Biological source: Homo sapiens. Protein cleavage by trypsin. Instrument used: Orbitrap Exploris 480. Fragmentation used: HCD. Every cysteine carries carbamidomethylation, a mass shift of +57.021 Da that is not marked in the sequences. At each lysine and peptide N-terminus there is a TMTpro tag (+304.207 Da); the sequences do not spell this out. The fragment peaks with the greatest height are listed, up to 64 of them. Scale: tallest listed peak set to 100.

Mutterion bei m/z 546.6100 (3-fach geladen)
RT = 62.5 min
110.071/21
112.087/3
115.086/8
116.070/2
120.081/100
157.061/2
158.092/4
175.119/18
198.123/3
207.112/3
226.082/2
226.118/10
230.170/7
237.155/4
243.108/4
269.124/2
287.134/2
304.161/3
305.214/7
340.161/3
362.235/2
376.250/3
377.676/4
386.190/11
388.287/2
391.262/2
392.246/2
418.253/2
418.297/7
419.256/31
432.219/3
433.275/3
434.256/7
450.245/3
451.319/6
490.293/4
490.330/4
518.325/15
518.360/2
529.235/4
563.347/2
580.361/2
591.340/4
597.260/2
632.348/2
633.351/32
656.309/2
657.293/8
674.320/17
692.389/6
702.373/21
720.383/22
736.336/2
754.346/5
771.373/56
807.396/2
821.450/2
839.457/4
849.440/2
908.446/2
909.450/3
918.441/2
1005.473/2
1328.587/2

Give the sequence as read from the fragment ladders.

Taking the precursor at m/z 546.6100 with its charge of 3+, we get a neutral mass of 1636.808 Da.

The y series goes from the C-terminus, and its starting value is water plus a proton (19.018):
y1 175.119: +156.101 = R
y2 304.161: +129.042 = E
y3 432.219: +128.058 = Q
y5 674.320: +242.101 = perhaps N + Q (order unknown)
y6 771.373: +97.053 = P
y7 918.441: +147.068 = F
y8 1005.473: +87.032 = S
Delta mass, final y ion to intact peptide (MH+): 632.34 = an unassigned stretch

b ladder, read from the N-terminal end, beginning with a proton (1.007):
b1 419.256: +418.249 = N with the terminal +304.21
b2 518.325: +99.069 = V
b3 633.351: +115.026 = D
b4 720.383: +87.032 = S

Partial sequence: NVDSFP<gap 242.101>QER.

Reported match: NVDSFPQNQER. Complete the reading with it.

242.101 = QN (calculated 242.102)
The whole peptide comes to 1636.813 Da, against 1636.808 measured.

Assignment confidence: 99%
Peak annotations: 112.087 (immonium R-NH3), 120.081 (immonium F), 158.092 (y1-NH3), 175.119 (y1), 198.123 (internal PQ-CO), 226.118 (internal PQ), 243.108 (internal QN), 287.134 (y2-NH3), 304.161 (y2), 305.214 (cleaved tag), 340.161 (internal PQN), 377.676 (y6-NH3++), 386.190 (y6++), 391.262 (a1), 419.256 (b1), 432.219 (y3), 490.330 (a2), 518.325 (b2), 529.235 (y4-NH3), 597.260 (internal PQNQE), 633.351 (b3), 656.309 (y5-H2O), 657.293 (y5-NH3), 674.320 (y5), 692.389 (a4), 702.373 (b4-H2O), 720.383 (b4), 754.346 (y6-NH3), 771.373 (y6), 849.440 (b5-H2O), 918.441 (y7), 1005.473 (y8)
Likely co-fragmented peptide: GQTHTLEDFQR, 3+, precursor 545.95. Ions: 450.245 (y3), 490.293 (b2), 591.340 (b3), 807.396 (y6), 908.446 (y7)